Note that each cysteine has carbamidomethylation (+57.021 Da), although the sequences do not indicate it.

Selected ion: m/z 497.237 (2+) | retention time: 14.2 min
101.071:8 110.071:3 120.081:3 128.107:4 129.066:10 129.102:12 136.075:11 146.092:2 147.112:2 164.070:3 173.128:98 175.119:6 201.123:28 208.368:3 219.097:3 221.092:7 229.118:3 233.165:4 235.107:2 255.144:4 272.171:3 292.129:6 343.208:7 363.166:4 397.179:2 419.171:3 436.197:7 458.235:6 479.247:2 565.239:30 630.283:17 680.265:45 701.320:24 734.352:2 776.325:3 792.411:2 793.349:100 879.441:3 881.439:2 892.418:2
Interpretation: TVIDECTR
Confidence: almost certain, 99%
Modifications: only the fixed ones | Theoretical neutral mass: 992.4597 Da | Matched intensity: 67% | Bond coverage: 6 of 7 | Source protein: Zinc finger and BTB domain-containing protein 20 (ZBTB20, Q9HC78) | Position in protein: 184-191 | Neutral mass: 992.459 Da | Order not fixed by the main ion series: C6-T7
Assignments: 793.349 y6, 173.128 a2, 680.265 y5, 565.239 y4, 201.123 b2, 436.197 y3, 175.119 y1, 229.118 int. ID, 419.171 y3-17, 776.325 y6-17, 892.418 y7, 397.179 y6(2+)

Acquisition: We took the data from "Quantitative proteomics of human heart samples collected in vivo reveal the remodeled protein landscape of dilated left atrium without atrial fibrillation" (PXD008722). The analysed material came from Homo sapiens. The sample: material: right atrium biopsy; clinical group: mitral valve regurgitation; fraction: 7. Digestion enzyme: trypsin. Instrument: Q Exactive, HCD.